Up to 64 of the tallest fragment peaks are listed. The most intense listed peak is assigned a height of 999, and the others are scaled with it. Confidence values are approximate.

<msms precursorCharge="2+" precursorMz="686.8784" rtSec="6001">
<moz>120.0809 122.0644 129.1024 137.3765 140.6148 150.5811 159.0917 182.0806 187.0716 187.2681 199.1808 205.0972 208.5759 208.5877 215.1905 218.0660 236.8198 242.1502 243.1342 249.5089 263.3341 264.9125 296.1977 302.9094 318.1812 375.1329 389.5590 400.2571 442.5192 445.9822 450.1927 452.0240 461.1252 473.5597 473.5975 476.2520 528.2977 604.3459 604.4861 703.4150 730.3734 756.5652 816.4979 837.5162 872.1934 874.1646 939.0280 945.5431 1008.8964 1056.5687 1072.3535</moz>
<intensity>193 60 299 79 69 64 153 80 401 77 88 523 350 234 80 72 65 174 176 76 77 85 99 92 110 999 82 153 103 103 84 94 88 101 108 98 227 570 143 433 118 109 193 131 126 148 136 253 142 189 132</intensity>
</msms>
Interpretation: GEIQEIVKTGLW (high)
Elemental formula: C63H101N15O19
Theoretical neutral mass: 1371.7398 Da
Precursor error: +1.8 ppm
Bonds covered: 8 of 11
Order not shown by the fragments: G1-E2, I3-Q4, T9-G10
Matched peaks: 604.3459 y(5); 205.0972 y(1); 703.4150 y(6); 187.0716 b(2); 945.5431 y(8); 816.4979 y(7); 1056.5687 y(9)-NH3; 159.0917 immonium W; 400.2571 KTGL internal; 318.1812 y(2); 476.2520 y(4)

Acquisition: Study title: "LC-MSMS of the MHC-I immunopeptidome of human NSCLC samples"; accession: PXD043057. Material from Homo sapiens was analysed. Data were acquired on peptides that had not been treated with a protease. MS/MS acquired on orbitrap.